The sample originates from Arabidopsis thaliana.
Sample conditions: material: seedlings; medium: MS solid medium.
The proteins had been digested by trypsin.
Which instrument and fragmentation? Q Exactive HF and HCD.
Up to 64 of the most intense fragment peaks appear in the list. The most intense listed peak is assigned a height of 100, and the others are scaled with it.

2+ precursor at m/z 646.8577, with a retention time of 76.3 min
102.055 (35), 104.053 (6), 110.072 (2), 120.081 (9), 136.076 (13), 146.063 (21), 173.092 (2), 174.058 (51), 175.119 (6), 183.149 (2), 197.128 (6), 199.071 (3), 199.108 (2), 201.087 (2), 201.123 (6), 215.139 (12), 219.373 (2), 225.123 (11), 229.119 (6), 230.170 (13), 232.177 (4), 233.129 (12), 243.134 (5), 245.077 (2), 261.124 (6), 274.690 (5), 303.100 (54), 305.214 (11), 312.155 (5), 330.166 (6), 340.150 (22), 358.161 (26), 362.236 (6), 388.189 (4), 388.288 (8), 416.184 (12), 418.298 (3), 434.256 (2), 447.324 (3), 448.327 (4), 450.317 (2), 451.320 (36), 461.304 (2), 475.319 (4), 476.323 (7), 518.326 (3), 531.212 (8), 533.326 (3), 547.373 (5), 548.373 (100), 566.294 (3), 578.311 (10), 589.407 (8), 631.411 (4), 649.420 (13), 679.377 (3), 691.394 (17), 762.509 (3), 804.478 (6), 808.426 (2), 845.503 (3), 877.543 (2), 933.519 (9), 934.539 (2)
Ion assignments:
m/z 451.320: y1
m/z 548.373: y2
m/z 649.420: y3
m/z 762.509: y4
m/z 174.058: b1
m/z 303.100: b2
m/z 416.184: b3
m/z 531.212: b4
m/z 631.411: y3-H2O
m/z 146.063: a1
m/z 388.189: a3
m/z 197.128: int LT-H2O
m/z 199.108: int TP
m/z 201.123: int LD-CO
m/z 215.139: int LT
m/z 225.123: int EL-H2O
m/z 229.119: int LD
m/z 243.134: int EL
m/z 312.155: int DLT-H2O
m/z 330.166: int DLT
m/z 340.150: int ELD-H2O
m/z 358.161: int ELD
m/z 102.055: imm. E
m/z 104.053: imm. M
m/z 305.214: intact tag
Putative IDs:
1. (+42.01)-MELDLTPK(+304.21) [0.99]
PTMs: acetylation on the N-terminus and a TMTpro tag on K8 | Chemical formula: C51[13C]7H98N10[15N]2O18S | Calculated mass: 1291.7018 Da | Precursor error: -0.8 ppm | Residues whose order the peaks leave open: none